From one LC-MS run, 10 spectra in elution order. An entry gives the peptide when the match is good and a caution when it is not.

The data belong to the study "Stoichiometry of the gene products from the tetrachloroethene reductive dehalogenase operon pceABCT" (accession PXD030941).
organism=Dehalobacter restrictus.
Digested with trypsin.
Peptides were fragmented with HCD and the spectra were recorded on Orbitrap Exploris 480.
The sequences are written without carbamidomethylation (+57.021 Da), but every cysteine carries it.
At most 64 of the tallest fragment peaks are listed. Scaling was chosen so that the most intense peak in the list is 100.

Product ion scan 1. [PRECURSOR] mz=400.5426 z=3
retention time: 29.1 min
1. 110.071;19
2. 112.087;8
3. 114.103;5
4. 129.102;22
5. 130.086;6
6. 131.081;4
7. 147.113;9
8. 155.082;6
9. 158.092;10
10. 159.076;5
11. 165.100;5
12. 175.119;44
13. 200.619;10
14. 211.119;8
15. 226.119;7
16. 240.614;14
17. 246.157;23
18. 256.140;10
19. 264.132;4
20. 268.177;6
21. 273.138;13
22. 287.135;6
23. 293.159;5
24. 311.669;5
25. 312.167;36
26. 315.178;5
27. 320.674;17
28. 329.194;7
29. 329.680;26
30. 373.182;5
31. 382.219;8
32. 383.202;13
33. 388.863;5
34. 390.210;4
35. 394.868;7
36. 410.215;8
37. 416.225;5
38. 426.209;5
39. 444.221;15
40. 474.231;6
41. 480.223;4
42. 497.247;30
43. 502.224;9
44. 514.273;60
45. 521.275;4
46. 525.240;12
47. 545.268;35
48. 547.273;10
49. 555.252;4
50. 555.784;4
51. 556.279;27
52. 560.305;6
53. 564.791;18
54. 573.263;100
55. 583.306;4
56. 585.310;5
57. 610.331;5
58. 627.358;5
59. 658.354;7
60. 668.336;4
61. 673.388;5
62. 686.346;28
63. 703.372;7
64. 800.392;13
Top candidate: unidentified

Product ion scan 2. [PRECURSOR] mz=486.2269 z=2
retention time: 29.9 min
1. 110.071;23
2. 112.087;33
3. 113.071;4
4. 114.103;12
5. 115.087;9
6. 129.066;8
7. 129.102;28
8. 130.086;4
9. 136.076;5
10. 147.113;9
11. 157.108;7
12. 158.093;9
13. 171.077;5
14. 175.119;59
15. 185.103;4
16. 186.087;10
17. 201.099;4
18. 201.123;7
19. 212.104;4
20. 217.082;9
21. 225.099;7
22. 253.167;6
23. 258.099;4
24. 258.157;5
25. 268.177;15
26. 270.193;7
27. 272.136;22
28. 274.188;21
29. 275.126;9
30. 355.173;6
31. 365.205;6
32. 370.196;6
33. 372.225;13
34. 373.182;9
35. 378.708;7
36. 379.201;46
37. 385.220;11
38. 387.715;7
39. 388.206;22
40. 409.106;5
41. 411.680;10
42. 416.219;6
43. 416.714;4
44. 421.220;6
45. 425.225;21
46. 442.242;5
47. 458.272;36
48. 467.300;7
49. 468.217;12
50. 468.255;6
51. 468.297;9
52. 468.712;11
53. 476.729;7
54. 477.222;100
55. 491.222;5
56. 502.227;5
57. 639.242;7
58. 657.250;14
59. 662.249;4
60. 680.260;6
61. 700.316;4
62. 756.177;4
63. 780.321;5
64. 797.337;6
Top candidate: no reliable match

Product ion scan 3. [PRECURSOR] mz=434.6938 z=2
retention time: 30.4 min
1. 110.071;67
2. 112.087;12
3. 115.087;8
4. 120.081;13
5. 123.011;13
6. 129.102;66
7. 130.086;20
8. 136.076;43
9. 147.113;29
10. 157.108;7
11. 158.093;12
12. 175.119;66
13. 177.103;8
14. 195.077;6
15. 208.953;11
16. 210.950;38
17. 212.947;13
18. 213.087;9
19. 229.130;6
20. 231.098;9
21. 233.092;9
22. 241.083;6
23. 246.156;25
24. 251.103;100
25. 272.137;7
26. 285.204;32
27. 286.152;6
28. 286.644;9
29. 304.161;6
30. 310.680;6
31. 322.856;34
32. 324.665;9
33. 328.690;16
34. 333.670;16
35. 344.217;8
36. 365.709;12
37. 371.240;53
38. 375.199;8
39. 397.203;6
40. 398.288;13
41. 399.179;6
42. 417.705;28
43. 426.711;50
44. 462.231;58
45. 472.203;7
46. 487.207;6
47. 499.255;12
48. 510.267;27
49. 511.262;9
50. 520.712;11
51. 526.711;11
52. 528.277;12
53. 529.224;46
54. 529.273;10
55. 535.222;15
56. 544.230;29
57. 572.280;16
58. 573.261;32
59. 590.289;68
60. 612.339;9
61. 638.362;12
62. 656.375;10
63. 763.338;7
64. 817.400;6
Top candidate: DYQSEAR (high, 95%)
Error: +0.9 ppm
Residues the ladder does not order: D1-Y2
Annotation: 112.087 imm. R-NH3, 136.076 imm. Y, 157.108 y1-H2O, 158.093 y1-NH3, 175.119 y1, 229.130 y2-NH3, 246.156 y2, 251.103 a2, 286.644 y5-H2O(2+), 375.199 y3, 462.231 y4, 572.280 y5-H2O, 573.261 y5-NH3, 590.289 y5

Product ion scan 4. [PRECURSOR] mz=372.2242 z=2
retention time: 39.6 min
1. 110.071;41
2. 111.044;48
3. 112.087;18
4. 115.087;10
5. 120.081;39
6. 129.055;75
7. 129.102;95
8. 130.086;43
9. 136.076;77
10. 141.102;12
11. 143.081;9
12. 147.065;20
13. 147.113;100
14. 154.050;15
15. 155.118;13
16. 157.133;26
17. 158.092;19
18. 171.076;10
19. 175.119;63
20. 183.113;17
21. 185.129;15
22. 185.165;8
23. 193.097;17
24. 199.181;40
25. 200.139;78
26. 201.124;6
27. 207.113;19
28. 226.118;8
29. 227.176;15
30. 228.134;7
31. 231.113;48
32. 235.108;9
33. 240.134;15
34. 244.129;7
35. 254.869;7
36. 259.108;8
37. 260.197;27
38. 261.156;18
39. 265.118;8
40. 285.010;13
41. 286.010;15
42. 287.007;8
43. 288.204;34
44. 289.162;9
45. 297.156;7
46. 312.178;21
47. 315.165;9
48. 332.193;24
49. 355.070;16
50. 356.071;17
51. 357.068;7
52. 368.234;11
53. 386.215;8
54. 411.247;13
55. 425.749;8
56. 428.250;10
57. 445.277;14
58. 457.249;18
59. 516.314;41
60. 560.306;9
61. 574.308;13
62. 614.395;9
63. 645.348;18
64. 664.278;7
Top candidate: NIALANK (high, 85%)
Error: +0.1 ppm
Residues the ladder does not order: N1-I2
Annotation: 129.102 y1-H2O, 130.086 y1-NH3, 147.113 y1, 200.139 a2, 228.134 b2, 244.129 y2-NH3, 261.156 y2, 315.165 y3-NH3, 332.193 y3, 428.250 y4-NH3, 445.277 y4, 516.314 y5

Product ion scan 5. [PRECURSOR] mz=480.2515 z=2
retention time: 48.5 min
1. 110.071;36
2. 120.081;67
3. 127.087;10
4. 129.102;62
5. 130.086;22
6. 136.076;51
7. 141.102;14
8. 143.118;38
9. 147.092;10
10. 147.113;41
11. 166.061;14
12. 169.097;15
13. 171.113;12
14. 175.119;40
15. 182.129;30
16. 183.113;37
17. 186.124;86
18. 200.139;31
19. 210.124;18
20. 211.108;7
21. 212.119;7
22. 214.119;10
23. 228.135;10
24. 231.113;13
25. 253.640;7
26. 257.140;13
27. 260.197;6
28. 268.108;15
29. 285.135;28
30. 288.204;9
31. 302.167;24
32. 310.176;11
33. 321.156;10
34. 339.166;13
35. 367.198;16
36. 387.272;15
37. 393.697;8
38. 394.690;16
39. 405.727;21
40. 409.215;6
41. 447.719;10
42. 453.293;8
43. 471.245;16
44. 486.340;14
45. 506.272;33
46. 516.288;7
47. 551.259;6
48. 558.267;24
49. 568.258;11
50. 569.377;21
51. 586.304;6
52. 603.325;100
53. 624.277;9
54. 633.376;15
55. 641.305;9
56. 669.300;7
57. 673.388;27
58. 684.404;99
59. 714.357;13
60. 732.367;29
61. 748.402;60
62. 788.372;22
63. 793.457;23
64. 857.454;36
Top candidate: QVEPPFSR (high, 85%)
Error: +1.3 ppm
Residues the ladder does not order: Q1-V2, F6-S7
Annotation: 120.081 imm. F, 175.119 y1, 200.139 a2, 210.124 b2-H2O, 211.108 b2-NH3, 228.135 b2, 253.640 y4(2+), 302.167 y5(2+), 339.166 b3-H2O, 409.215 y3, 471.245 precursor-H2O(2+), 506.272 y4, 586.304 y5-NH3, 603.325 y5, 714.357 y6-H2O, 732.367 y6

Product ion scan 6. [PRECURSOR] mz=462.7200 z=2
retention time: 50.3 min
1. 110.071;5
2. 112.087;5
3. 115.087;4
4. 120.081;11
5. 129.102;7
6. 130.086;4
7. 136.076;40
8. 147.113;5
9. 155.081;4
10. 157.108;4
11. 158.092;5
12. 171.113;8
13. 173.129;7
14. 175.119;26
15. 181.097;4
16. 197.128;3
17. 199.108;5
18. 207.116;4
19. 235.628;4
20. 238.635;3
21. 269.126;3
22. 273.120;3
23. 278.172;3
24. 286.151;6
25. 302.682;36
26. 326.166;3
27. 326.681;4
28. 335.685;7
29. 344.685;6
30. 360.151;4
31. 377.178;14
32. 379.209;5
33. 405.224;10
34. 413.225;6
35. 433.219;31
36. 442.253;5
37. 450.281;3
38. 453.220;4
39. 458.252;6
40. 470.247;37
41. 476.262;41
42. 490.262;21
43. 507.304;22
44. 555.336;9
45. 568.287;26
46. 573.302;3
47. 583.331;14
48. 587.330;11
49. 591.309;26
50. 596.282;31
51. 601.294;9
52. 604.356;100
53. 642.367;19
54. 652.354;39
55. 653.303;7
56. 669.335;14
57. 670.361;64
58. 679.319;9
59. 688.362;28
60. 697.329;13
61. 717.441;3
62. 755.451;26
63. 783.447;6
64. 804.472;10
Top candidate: no confident match
Seems to contain ions of: RAGQGLSIPGFRK/3 at m/z 462.94, with 147.113 y1, 413.225 b4, 450.281 y3, 470.247 b5, 507.304 y4, 583.331 b6, 604.356 y5, 670.361 b7, 717.441 y6, 783.447 b8, 804.472 y7

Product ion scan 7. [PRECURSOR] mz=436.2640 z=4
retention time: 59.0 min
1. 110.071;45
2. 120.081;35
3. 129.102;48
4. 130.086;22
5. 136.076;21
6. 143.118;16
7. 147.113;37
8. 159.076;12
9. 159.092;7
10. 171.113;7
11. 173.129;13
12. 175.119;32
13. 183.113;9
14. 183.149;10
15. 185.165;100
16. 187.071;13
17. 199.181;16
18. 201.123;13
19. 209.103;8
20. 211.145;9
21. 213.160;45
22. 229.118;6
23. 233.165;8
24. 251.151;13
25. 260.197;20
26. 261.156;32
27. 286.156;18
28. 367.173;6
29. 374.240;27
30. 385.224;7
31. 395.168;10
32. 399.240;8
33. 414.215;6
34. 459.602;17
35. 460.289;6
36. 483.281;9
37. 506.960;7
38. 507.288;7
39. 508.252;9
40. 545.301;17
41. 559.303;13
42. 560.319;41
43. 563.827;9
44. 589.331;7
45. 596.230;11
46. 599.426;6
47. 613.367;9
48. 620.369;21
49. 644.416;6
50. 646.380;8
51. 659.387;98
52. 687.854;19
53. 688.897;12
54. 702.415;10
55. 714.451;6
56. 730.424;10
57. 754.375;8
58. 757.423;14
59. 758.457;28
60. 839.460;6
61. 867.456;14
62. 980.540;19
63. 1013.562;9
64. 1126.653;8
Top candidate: no peptide assigned

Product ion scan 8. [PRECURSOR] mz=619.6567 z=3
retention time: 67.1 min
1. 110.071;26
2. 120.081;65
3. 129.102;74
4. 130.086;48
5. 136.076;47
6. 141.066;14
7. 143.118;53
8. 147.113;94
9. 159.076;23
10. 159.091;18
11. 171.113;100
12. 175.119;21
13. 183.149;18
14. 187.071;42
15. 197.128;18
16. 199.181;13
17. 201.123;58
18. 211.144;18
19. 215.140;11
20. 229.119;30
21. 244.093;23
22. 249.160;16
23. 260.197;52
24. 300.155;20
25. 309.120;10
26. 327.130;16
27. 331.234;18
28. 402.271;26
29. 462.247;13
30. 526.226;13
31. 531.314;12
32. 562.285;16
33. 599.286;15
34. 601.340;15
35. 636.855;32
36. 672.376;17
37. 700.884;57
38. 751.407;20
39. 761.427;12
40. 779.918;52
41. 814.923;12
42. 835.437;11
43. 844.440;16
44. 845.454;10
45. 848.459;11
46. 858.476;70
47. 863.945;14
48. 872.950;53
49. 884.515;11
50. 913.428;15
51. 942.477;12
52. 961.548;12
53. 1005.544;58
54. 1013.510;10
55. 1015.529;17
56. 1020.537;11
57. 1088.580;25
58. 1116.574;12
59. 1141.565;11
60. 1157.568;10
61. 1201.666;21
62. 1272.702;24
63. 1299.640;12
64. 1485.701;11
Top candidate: VEPGGLHFTISDTGWLK (moderate, 75%)
Annotation: 110.071 imm. H, 120.081 imm. F, 129.102 y1-H2O, 130.086 y1-NH3, 147.113 y1, 159.091 imm. W, 201.123 a2, 229.119 b2, 260.197 y2, 462.247 int(PGGLH), 814.923 y15(2+), 1020.537 y9

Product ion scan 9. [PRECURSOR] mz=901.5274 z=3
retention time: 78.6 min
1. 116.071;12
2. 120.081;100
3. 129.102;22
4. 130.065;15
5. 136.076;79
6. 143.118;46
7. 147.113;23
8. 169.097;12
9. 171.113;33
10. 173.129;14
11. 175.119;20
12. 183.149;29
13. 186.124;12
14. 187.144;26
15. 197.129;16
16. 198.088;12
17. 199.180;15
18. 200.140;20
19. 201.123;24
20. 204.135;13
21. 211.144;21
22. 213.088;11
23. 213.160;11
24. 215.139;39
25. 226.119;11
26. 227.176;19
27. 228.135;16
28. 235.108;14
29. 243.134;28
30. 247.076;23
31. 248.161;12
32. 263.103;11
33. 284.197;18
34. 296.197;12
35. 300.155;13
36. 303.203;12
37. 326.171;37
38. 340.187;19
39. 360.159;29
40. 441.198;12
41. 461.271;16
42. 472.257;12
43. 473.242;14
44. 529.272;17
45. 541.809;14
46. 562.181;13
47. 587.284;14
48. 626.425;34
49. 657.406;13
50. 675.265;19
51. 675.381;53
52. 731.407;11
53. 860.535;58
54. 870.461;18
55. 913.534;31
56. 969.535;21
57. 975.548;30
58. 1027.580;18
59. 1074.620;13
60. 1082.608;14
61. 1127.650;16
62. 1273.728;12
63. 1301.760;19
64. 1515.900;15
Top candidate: no reliable match

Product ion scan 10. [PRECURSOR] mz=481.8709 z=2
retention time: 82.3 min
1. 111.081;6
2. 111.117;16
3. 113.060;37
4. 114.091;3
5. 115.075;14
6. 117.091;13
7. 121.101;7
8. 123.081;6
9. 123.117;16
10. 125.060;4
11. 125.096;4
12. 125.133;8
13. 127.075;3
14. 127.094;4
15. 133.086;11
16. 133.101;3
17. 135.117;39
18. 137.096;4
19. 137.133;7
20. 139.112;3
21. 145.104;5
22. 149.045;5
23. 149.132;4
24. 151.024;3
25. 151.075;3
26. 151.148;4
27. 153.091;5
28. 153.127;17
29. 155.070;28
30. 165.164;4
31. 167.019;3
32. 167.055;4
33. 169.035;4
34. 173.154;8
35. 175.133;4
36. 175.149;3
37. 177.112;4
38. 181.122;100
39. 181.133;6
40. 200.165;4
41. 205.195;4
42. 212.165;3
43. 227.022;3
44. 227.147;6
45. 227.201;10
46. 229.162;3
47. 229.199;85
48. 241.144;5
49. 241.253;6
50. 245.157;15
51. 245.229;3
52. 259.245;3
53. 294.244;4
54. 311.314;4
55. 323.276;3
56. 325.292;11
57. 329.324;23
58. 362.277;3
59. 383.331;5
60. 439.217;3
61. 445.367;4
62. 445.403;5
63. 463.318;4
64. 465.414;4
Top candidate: not identified